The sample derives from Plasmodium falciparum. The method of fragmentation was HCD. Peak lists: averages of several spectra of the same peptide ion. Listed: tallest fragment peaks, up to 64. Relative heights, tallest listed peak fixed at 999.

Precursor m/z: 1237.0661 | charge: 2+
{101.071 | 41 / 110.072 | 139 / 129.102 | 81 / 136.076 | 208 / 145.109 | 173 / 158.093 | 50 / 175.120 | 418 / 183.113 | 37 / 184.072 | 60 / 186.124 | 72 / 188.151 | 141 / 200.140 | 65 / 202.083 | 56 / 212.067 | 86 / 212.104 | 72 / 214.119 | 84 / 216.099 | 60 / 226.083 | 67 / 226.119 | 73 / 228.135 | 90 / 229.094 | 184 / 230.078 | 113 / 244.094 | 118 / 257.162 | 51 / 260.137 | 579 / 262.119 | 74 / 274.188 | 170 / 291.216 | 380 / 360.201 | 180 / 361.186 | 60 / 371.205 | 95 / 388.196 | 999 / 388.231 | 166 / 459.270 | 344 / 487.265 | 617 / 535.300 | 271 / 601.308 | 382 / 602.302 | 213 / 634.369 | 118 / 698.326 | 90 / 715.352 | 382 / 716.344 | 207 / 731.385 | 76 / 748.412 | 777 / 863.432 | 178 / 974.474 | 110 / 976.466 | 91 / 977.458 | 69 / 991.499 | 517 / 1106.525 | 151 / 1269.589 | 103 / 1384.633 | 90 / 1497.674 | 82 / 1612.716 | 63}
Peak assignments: y1 at 175.120 | y2 at 274.188 | y3 at 388.231 | y4 at 535.300 | y5 at 634.369 | y6 at 748.412 | y7 at 863.432 | y8 at 991.499 | y9 at 1106.525 | y10 at 1269.589 | y12 at 1497.674 | b1 at 260.137 | b2 at 388.196 | b3 at 487.265 | b4 at 601.308 | b5 at 715.352 | b7 at 976.466 | y1-NH3 at 158.093 | y2-NH3 at 257.162 | y3-NH3 at 371.205 | y6-NH3 at 731.385 | y8-NH3 at 974.474 | b5-NH3 at 698.326 | a2 at 360.201 | a3 at 459.270 | int(VN-CO) at 186.124 | int(QV-CO) at 200.140 | int(DN-CO) at 202.083 | int(VN) at 214.119 | int(DQ-CO) at 216.099 | int(QV) at 228.135 | int(NN) at 229.094 | int(DN) at 230.078 | int(DQ) at 244.094 | int(NF) at 262.119 | int(NVF) at 361.186 | imm(Q) at 101.071 | imm(Y) at 136.076 | tag ion at 145.109 | b4 isotope at 602.302 | b5 isotope at 716.344 | b7 isotope at 977.458
Proposed sequence: (+144.10)-DQVNNFNNNYDQDNVFNVR [near certain, 99%]
Modifications: an iTRAQ 4-plex tag on the N-terminus | Elemental formula: C102[13C]3H153N32[15N]O37 | Intensity explained: 87% | Order not shown by the fragments: F6-N7